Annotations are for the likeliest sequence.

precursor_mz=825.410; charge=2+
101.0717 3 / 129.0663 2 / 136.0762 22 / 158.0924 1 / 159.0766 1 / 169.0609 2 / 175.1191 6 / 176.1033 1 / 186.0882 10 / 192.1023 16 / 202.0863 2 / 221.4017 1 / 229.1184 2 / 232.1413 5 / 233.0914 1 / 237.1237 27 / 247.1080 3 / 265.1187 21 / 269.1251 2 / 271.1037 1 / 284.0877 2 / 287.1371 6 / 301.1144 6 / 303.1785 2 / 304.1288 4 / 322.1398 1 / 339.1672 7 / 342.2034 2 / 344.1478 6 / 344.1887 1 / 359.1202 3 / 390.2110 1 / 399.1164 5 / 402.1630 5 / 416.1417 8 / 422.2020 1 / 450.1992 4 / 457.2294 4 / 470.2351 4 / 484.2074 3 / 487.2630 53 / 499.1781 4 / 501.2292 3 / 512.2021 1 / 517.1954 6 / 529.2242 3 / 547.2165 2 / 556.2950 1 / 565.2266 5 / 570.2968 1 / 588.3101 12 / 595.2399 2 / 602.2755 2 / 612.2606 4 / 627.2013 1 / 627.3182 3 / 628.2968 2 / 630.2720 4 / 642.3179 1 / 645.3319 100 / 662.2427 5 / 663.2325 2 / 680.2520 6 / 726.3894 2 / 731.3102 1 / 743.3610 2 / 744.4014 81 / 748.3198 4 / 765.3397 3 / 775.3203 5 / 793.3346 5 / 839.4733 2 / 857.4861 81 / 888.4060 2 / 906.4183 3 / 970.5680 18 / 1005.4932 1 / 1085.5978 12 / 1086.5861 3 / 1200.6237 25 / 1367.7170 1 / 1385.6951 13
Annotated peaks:
- 175.1191: y1
- 232.1413: y2
- 303.1785: y3
- 390.2110: y4
- 487.2630: y5
- 588.3101: y6
- 645.3319: y7
- 744.4014: y8
- 857.4861: y9
- 970.5680: y10
- 1085.5978: y11
- 1200.6237: y12
- 1385.6951: y14
- 265.1187: b2
- 322.1398: b3
- 450.1992: b4
- 565.2266: b5
- 680.2520: b6
- 793.3346: b7
- 906.4183: b8
- 1005.4932: b9
- 158.0924: y1-NH3
- 470.2351: y5-NH3
- 570.2968: y6-H2O
- 627.3182: y7-H2O
- 726.3894: y8-H2O
- 839.4733: y9-H2O
- 247.1080: b2-H2O
- 304.1288: b3-H2O
- 547.2165: b5-H2O
- 662.2427: b6-H2O
- 663.2325: b6-NH3
- 775.3203: b7-H2O
- 888.4060: b8-H2O
- 237.1237: a2
- 422.2020: a4
- 765.3397: a7
- 129.0663: internal AG
- 159.0766: internal TG
- 186.0882: internal GQ
- 229.1184: internal DI
- 269.1251: internal TGQ-H2O
- 287.1371: internal TGQ
- 301.1144: internal GQD
- 342.2034: internal DII
- 344.1478: internal DDI
- 359.1202: internal QDD
- 402.1630: internal TGQD
- 416.1417: internal GQDD
- 457.2294: internal DDII
- 101.0717: immonium Q
- 136.0762: immonium Y
Putative IDs: {"YTGQDDIIVGTPSAGR": 0.99}
Calculated monoisotopic mass: 1648.8057 Da
Bonds covered: 14 of 15
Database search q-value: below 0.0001
Protein match: Surfactin synthase subunit 1 (srfAA, P27206)
Taxon: Bacillus subtilis
Order taken from the database: Y1-T2

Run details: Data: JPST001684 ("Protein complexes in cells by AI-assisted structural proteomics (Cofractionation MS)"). The specimen is from Bacillus subtilis subsp. subtilis str. 168. Sample conditions: strain: 168. The digest was prepared with trypsin. The data come from Q Exactive.